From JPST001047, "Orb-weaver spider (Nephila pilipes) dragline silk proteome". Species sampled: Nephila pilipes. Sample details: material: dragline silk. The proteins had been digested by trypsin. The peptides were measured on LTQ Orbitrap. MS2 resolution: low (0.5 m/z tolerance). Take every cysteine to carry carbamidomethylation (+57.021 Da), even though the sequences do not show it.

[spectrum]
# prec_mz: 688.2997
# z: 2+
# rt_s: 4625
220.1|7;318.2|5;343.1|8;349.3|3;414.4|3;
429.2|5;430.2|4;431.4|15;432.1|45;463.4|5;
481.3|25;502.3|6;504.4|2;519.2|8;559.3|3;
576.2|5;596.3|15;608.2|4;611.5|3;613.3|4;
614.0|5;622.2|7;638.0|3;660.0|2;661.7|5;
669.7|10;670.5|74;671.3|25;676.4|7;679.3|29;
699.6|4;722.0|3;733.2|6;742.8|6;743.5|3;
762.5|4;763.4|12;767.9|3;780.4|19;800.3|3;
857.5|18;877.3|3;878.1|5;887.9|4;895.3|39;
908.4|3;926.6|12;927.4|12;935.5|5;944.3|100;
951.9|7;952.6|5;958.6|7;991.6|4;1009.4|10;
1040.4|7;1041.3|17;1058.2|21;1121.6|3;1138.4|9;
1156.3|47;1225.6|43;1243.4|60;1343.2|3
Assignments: y2 = 220.1; y5 = 481.3; y6 = 596.3; y8 = 800.3; y9 = 857.5; y10 = 944.3; y11 = 1058.2; b3 = 318.2; b4 = 432.1; b5 = 519.2; b6 = 576.2; b8 = 780.4; b9 = 895.3; b11 = 1009.4; b12 = 1156.3; b13 = 1243.4; y11-18 = 1040.4; y11-17 = 1041.3; b5-17 = 502.3; b6-17 = 559.3; b8-17 = 763.4; b9-18 = 877.3; b12-18 = 1138.4; b13-18 = 1225.6; precursor-18^2 = 679.3
Candidates, best first:
* GFLNSGGFDGGFSN (0.99)
PTMs: none
Molecular formula: C61H82N16O21
Precursor error: +0.6 ppm
Bonds covered: 9 of 13
Protein match: Uncharacterized protein (NPIL_72661, A0A8X6MMH5)
Protein positions: 221-234
Neutral mass: 1374.585 Da
Termini: one end was not made by the enzyme
Stretches of unproven order: G1-L3, G7-F8